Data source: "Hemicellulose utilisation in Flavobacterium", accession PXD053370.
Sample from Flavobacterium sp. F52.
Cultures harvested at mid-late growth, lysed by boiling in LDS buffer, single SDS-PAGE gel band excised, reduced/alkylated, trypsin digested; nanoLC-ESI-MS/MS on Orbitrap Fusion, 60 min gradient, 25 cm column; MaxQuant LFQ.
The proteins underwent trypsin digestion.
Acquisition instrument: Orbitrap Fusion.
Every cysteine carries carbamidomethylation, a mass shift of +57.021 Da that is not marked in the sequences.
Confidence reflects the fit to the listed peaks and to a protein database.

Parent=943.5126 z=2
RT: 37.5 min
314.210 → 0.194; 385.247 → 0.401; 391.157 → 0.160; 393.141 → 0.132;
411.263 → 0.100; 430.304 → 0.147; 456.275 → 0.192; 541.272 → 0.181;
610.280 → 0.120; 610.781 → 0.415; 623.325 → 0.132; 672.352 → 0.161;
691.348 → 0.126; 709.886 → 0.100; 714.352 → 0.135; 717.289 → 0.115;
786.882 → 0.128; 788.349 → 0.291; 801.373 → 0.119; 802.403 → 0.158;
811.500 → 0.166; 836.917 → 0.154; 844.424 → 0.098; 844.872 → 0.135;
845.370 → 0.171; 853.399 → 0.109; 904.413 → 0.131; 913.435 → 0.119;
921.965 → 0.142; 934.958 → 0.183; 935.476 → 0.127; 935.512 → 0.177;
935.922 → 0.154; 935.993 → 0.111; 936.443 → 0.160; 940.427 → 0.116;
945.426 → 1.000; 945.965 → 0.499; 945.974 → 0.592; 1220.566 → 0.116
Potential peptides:
1. RLDTVLIDEQSADGLLK, tentative
Precursor neutral mass: 1885.011 Da
Interpreted peaks: {"430.304": "y(4)", "811.500": "b(7)"}